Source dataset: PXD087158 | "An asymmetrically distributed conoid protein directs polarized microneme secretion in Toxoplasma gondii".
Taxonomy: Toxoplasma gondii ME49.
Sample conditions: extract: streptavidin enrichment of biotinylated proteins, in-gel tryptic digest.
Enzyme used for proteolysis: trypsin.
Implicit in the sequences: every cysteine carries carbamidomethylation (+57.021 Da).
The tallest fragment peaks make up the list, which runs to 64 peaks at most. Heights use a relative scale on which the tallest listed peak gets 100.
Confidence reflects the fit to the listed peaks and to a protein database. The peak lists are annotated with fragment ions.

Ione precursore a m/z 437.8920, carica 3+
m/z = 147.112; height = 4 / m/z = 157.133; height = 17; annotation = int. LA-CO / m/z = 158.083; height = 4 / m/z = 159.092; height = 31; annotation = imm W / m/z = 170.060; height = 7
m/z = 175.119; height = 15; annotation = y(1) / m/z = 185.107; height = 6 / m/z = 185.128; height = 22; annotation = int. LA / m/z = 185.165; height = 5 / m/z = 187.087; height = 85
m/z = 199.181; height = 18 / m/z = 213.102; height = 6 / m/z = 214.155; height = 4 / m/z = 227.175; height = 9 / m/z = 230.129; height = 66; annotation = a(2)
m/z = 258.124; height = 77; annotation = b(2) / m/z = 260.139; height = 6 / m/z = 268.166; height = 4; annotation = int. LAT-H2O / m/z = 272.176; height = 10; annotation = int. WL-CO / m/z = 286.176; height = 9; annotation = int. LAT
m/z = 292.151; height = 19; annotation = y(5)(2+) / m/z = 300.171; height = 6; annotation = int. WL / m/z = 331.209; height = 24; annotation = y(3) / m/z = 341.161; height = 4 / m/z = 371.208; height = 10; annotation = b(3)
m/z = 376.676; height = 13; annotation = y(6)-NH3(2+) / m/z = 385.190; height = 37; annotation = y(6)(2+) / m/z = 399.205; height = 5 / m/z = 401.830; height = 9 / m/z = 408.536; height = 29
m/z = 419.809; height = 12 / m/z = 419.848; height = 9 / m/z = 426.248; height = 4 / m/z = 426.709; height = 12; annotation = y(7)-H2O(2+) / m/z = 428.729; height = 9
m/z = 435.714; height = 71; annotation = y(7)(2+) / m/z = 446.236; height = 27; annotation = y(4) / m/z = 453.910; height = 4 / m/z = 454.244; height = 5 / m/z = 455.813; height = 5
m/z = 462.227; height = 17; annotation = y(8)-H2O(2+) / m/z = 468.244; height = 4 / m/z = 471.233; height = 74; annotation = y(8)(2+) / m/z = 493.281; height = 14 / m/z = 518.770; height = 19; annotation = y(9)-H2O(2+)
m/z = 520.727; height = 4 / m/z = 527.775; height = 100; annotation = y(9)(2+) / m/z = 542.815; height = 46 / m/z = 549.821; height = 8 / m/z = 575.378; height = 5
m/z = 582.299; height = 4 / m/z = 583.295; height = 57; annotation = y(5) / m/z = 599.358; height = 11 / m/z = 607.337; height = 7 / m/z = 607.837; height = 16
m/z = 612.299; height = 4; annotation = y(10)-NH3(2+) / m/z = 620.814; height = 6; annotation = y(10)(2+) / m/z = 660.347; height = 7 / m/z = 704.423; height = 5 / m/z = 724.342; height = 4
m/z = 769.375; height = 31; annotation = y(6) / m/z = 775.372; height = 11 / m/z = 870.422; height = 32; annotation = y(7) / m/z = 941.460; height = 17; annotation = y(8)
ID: AWLATWHDGVR (confidence 0.99)
Modified residues: none
Error: +1.6 ppm
Intensity explained: 68%
Bonds covered: 9 of 10
Measured neutral mass: 1310.654 Da